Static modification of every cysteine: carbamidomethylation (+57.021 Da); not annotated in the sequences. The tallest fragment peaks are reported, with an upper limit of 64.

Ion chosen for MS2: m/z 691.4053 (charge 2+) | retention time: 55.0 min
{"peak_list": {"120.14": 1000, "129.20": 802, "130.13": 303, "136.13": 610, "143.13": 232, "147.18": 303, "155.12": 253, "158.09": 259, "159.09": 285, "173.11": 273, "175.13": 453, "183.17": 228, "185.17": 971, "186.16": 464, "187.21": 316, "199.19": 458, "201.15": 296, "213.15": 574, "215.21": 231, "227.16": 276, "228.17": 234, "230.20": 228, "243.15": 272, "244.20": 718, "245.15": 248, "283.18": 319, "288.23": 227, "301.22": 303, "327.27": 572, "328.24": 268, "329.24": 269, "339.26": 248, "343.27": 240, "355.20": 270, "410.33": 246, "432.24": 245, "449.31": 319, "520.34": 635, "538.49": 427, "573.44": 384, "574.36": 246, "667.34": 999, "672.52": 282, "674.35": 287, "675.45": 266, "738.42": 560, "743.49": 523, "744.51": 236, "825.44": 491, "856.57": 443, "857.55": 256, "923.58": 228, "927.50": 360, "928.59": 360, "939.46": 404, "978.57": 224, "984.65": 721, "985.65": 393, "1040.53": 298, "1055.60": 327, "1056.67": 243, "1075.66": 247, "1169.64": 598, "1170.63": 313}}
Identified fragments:
m/z 129.20: y1-H2O
m/z 147.18: y1
m/z 185.17: a2
m/z 213.15: b2
m/z 227.16: y2-NH3
m/z 244.20: y2
m/z 327.27: b3
m/z 355.20: y3-H2O
m/z 573.44: y5
m/z 672.52: y6
m/z 743.49: y7
m/z 744.51: y7 isotope
m/z 856.57: y8
m/z 857.55: y8 isotope
m/z 927.50: y9
m/z 984.65: y10
m/z 985.65: y10 isotope
m/z 1055.60: y11
m/z 1056.67: y11 isotope
m/z 1169.64: y12
m/z 1170.63: y12 isotope
Interpretation: VLNAGALAVSLEPK
Reliability: very strong
Mods: none; Elemental formula: C62H108N16O19; Calculated mass: 1380.7977 Da; Error: -1.2 ppm; Explained intensity: 39%; Bonds covered: 10 of 13; From protein: Uncharacterized protein (A0A913X9I3); Location: 232-245; Neutral mass: 1380.796 Da; Residues whose order the peaks leave open: V1-L2, S10-E12

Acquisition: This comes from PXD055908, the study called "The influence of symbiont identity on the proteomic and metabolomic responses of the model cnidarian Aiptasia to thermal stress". The sample was taken from Exaiptasia diaphana. Experimental condition: material: host tissue fraction (symbionts removed). The peptides come from proteins digested with trypsin. Fragment spectra were generated by HCD and measured on Orbitrap Fusion Lumos. Fragments were measured at unit resolution, so match them within 0.5 m/z.